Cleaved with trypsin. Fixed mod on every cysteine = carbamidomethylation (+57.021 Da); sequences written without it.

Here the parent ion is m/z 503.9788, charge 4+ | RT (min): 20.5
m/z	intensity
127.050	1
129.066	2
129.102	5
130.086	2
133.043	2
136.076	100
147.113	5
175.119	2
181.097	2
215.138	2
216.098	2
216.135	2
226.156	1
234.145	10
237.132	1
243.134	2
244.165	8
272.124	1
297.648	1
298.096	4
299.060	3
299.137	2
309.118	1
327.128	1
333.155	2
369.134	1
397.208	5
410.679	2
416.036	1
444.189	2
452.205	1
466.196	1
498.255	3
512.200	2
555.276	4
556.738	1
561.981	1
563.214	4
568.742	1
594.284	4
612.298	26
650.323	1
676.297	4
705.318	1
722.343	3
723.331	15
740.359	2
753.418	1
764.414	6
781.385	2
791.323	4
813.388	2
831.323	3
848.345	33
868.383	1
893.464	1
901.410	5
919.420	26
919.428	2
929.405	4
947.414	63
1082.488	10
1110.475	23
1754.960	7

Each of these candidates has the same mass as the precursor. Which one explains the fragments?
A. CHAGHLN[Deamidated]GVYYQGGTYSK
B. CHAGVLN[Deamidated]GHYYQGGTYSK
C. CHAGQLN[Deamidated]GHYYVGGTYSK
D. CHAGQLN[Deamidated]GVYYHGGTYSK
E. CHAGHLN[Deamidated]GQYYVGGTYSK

Answer: A

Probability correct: 0.99
Peaks accounted for: 129.066 AG internal, 129.102 y(1)-H2O, 130.086 y(1)-NH3, 133.043 a(1), 136.076 Y immonium, 147.113 y(1), 216.098 GGT internal, 216.135 y(2)-H2O, 234.145 y(2), 272.124 N[Deamidated]GV internal, 297.648 y(6)-H2O 2+, 298.096 b(2), 369.134 b(3), 397.208 y(3), 498.255 y(4), 555.276 y(5), 563.214 b(5), 594.284 y(6)-H2O, 612.298 y(6), 676.297 b(6), 722.343 y(7)-H2O, 723.331 y(7)-NH3, 740.359 y(7), 791.323 b(7), 831.323 b(8)-NH3, 848.345 b(8), 919.420 a(9), 929.405 b(9)-H2O, 947.414 b(9), 1082.488 a(10), 1110.475 b(10)